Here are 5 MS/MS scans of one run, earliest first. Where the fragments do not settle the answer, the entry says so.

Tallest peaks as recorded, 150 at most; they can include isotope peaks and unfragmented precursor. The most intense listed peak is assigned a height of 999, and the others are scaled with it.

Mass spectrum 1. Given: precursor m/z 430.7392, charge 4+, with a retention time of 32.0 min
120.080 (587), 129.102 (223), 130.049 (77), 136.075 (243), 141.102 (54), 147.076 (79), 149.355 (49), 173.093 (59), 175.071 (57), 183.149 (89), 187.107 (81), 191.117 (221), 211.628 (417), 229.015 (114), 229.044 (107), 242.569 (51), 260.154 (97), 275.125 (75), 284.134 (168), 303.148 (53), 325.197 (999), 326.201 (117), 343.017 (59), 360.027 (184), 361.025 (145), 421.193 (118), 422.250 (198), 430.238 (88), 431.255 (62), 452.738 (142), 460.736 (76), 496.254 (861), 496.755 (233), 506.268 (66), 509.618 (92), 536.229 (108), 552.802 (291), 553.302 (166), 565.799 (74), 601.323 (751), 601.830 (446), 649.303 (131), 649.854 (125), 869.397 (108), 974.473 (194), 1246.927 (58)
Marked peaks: b3 = 325.197 | y10^2 = 496.254 | y12^2 = 601.323 | y12^2+i = 601.830 | b4^2 = 211.628 | y11^2 = 552.802 | Imm-Y = 136.075 | y10^2+i = 496.755 | b4 = 422.250 | y10-NH3 = 974.473 | y11^2+i = 553.302 | y9^2 = 452.738 | y13^2 = 649.854 | b3+i = 326.201 | b5^2 = 260.154 | y2 = 187.107
Shortlist:
1) RPAPPPISGGGYRARPA, strong, 90%
PTMs: none | Precursor error: -3.0 ppm | Protein: Fibrinogen beta chain (FGB, P02675) | Peptide ends: one end was not made by the enzyme | Order not shown by the fragments: R1-A3, G9-R15, P16-A17

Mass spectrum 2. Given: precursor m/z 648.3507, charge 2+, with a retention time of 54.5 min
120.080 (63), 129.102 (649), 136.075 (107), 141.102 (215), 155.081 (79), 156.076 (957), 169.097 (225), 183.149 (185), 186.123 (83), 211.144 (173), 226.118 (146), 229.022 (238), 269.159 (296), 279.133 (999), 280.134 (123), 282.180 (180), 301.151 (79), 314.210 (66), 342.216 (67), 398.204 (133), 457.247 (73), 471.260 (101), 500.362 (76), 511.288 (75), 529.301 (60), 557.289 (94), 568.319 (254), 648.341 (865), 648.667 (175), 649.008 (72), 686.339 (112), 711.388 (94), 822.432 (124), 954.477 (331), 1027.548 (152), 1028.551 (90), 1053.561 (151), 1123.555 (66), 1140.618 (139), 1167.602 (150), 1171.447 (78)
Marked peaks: y1 = 156.076 | y8 = 954.477 | y2 = 269.159 | b9 = 1027.548 | y9 = 1053.561 | y10 = 1167.602 | b2-NH3 = 226.118 | b10 = 1140.618 | y3 = 398.204 | y7-NH3 = 822.432 | b9+i = 1028.551 | y4 = 511.288 | b4 = 457.247 | b3 = 342.216 | int(SLL) = 314.210
Shortlist:
1) KNVN[+0.9840]QSLLELH, strong, 95%
PTMs: deamidation on N4 | Precursor error: -1.0 ppm | Order not shown by the fragments: Q5-L7

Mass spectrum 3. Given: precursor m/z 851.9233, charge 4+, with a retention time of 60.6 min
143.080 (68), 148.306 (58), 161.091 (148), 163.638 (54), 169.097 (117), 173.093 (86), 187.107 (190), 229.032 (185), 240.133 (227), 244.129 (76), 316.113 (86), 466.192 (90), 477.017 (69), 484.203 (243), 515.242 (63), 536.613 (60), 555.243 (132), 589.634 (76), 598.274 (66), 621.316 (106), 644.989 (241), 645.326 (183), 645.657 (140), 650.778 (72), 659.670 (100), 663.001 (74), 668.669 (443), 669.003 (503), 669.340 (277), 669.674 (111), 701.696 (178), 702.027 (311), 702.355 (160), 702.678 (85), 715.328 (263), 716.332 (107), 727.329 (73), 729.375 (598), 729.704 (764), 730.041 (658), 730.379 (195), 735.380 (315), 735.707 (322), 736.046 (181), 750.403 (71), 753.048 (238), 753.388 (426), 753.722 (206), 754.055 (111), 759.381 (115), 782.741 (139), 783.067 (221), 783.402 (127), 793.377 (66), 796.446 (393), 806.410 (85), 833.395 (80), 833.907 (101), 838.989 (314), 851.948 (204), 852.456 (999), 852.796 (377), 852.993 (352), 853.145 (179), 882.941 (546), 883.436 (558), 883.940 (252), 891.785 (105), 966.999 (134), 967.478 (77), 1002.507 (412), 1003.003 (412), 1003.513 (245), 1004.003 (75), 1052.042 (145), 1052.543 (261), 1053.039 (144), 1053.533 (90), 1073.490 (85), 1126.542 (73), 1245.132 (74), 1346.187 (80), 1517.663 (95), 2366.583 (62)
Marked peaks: b16^2+i = 883.436 | b16^2 = 882.941 | b19^3+i = 669.003 | b19^3 = 668.669 | b19^2 = 1002.507 | b19^2+i = 1003.003 | b21^3 = 735.380 | b20^3+i = 702.027 | b19^3+2i = 669.340 | y8 = 715.328 | b20^2+i = 1052.543 | b16^2+2i = 883.940 | b19^2+2i = 1003.513 | b4-NH3 = 484.203 | b18^3 = 644.989 | b2-NH3 = 240.133 | b18^3+i = 645.326 | b20^3 = 701.696 | b20^3+2i = 702.355 | y2 = 161.091 | b20^2 = 1052.042 | b20^2+2i = 1053.039 | b18^3+2i = 645.657 | b23^3 = 782.741 | b18^2 = 966.999 | b5-NH3 = 555.243 | int(AP) = 169.097 | b19^3+3i = 669.674 | y8+i = 716.332 | b17^3 = 621.316 | b20^2+3i = 1053.533 | int(AED) = 316.113 | int(TA) = 173.093 | b24^3 = 806.410 | b15^2 = 833.395 | int(TAA) = 244.129 | b10 = 1126.542 | y2-H2O = 143.080
Shortlist:
1) K[+57.0215]AEDAPAKEEPKQADVPAAVTAAAATTPAAEDAAA, very weak, 15%
2) [+57.0215]-KAEDAPAKEEPKQADVPAAVTAAAATTPAAEDAAA, very weak, 10%
3) KAED[+57.0215]APAKEEPKQADVPAAVTAAAATTPAAEDAAA, very weak, 5%
4) KAE[+57.0215]DAPAKEEPKQADVPAAVTAAAATTPAAEDAAA, very weak, 5%
5) other, moderate, 65%

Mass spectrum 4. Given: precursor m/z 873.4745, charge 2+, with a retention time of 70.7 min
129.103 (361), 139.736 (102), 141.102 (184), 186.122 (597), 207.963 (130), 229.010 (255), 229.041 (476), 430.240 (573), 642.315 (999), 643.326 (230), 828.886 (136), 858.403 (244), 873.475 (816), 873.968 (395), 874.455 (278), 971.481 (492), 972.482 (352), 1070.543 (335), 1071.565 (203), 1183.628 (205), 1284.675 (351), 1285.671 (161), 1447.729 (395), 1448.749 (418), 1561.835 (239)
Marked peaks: y6 = 642.315 | parent^2 = 873.475 | b2 = 186.122 | y4 = 430.240 | y9 = 971.481 | y13 = 1447.729 | y9+i = 972.482 | y12 = 1284.675 | y10 = 1070.543 | y8 = 858.403 | y11 = 1183.628 | y12+i = 1285.671
Shortlist:
1) GKLYTLVLTDPDAPSR, very strong, 99%
PTMs: none | Precursor error: -0.9 ppm | Protein: Phosphatidylethanolamine-binding protein 1 (PEBP1, P30086) | Peptide ends: one end was not made by the enzyme | Order not shown by the fragments: G1-K2, T9-D10, P11-D12, A13-R16

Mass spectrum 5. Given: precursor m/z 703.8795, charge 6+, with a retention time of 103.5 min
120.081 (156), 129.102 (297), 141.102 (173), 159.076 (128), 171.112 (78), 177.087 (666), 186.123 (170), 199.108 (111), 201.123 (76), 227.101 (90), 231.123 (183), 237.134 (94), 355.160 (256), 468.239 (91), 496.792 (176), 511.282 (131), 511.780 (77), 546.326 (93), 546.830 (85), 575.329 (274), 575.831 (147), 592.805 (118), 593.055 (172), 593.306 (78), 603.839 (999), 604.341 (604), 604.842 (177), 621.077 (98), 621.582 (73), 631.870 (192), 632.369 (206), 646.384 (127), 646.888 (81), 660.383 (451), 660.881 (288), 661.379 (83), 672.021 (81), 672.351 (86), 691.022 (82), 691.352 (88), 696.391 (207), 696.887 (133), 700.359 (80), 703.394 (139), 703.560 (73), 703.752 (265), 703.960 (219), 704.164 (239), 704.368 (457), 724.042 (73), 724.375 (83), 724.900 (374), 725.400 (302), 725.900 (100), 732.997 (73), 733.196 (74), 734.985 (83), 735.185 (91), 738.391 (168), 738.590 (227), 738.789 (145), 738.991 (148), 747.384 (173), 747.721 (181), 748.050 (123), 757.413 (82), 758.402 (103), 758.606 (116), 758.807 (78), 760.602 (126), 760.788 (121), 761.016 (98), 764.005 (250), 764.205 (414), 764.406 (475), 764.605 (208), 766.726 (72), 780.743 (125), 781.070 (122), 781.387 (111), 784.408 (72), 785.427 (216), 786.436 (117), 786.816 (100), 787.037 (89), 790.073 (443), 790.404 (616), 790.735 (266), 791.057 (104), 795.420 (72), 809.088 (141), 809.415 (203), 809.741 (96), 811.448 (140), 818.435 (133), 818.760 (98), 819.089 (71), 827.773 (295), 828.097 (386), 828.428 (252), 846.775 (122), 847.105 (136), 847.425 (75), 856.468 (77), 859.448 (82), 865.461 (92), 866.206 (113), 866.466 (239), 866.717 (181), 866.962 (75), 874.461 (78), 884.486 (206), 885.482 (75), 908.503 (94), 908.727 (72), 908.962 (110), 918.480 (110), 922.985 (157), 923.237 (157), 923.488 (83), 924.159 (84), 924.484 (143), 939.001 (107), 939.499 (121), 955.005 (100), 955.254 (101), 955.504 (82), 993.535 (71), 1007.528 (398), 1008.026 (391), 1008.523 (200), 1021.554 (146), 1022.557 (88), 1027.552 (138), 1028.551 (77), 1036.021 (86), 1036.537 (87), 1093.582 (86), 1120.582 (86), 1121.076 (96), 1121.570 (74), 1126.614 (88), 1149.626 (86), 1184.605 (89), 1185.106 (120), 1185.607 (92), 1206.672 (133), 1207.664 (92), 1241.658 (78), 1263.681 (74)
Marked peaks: b10^2 = 603.839 | y2 = 177.087 | b10^2+i = 604.341 | b11^2 = 660.383 | b12^2 = 724.900 | b12^2+i = 725.400 | b11^2+i = 660.881 | int(PEQ) = 355.160 | b10^2+2i = 604.842 | b8^2 = 496.792 | Imm-F = 120.081 | b10 = 1206.672 | y2-H2O = 159.076 | b12^2+2i = 725.900 | b9^2 = 546.326 | b9^2+i = 546.830 | y24^3 = 924.159 | b11^2+2i = 661.379 | y7 = 757.413
Shortlist:
1) KH[+57.0215]VPRAVFVDLEPTVIDEVRTGTYRQLFHPEQLITG, very weak, 15%
2) K[+57.0215]HVPRAVFVDLEPTVIDEVRTGTYRQLFHPEQLITG, very weak, 10%
3) [+57.0215]-KHVPRAVFVDLEPTVIDEVRTGTYRQLFHPEQLITG, very weak, 5%
4) other, moderate, 70%

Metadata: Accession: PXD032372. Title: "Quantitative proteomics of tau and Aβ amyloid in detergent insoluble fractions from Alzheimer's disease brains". Taxonomy: Homo sapiens. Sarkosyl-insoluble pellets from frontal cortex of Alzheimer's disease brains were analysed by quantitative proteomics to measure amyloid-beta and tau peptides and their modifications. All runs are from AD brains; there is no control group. Experimental condition: material: frontal cortex; clinical group: Alzheimer's disease. Digestion enzyme: Lys-N. These are HCD spectra acquired on Orbitrap Eclipse.